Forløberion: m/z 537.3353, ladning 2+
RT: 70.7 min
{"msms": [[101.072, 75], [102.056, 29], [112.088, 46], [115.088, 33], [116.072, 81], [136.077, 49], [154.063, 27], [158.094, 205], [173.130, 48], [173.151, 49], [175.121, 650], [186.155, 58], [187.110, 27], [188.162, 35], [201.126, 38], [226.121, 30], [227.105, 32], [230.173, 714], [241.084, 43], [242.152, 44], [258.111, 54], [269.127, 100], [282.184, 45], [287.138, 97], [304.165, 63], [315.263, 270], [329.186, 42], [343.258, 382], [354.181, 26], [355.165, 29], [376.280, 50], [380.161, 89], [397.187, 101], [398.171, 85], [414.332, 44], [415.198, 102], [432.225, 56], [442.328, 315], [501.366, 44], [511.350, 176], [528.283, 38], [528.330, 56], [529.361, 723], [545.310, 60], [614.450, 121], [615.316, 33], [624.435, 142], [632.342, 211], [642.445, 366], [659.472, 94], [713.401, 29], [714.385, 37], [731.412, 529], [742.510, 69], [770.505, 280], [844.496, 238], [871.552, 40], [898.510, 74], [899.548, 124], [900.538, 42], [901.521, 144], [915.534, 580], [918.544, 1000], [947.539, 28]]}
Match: (tmt)-IVSLQER
Certainty: confident, 99%
Calculated mass: 1072.6443 Da | Precursor mass error: +10.9 ppm | Matched intensity: 67% | Bond coverage: 6 of 6 | Protein match: Metal dependent phosphohydrolase (Dhaf_3139, B8G0A1)
Annotation: 175.12 = y1, 304.17 = y2, 432.23 = y3, 545.31 = y4, 632.34 = y5, 731.41 = y6, 343.26 = b1, 442.33 = b2, 529.36 = b3, 642.45 = b4, 770.51 = b5, 899.55 = b6, 158.09 = y1-NH3, 287.14 = y2-NH3, 415.20 = y3-NH3, 528.28 = y4-NH3, 615.32 = y5-NH3, 713.40 = y6-H2O, 714.39 = y6-NH3, 511.35 = b3-H2O, 624.44 = b4-H2O, 315.26 = a1, 414.33 = a2, 501.37 = a3, 614.45 = a4, 742.51 = a5, 871.55 = a6, 528.33 = precursor-H2O^2+, 173.13 = SL-CO internal, 187.11 = VS internal, 201.13 = SL internal, 242.15 = LQ internal, 258.11 = QE internal, 329.19 = SLQ internal, 101.07 = Q immonium, 102.06 = E immonium, 112.09 = R-NH3 immonium, 230.17 = whole tag

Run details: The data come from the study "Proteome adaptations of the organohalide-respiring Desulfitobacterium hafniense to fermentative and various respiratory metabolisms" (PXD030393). Derived from Desulfitobacterium hafniense DCB-2. Sample conditions: strain: DCB-2; material: cells; extract: OFF-Gel peptide fraction; fraction: 07. Digest: trypsin. Fragmentation: HCD; instrument: Orbitrap Fusion Lumos.